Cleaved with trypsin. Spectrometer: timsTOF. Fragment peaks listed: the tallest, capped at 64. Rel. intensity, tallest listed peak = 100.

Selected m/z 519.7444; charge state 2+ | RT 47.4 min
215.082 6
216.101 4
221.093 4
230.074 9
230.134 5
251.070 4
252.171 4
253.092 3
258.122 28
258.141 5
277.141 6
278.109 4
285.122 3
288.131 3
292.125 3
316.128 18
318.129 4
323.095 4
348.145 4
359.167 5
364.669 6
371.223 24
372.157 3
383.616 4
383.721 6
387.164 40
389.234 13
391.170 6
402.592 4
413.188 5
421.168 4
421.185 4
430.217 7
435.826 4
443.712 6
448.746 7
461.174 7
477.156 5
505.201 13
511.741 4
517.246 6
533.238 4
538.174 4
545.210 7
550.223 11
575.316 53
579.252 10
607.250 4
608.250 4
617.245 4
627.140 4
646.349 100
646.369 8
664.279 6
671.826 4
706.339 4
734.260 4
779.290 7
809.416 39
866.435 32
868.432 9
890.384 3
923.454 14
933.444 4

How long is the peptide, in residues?
Residue count: 9.

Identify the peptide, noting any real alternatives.
DGGYAWEIK
Confidence in the match: 99%

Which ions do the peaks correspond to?
- 230.074: b3
- 258.122: internal-AW
- 278.109: internal-GGY
- 288.131: internal-WE-28
- 292.125: internal-GYA
- 316.128: internal-WE
- 371.223: y3-18
- 387.164: internal-AWE
- 389.234: y3
- 421.185: internal-YAW
- 550.223: internal-YAWE
- 575.316: y4
- 646.349: y5
- 779.290: b7
- 809.416: y6
- 866.435: y7
- 923.454: y8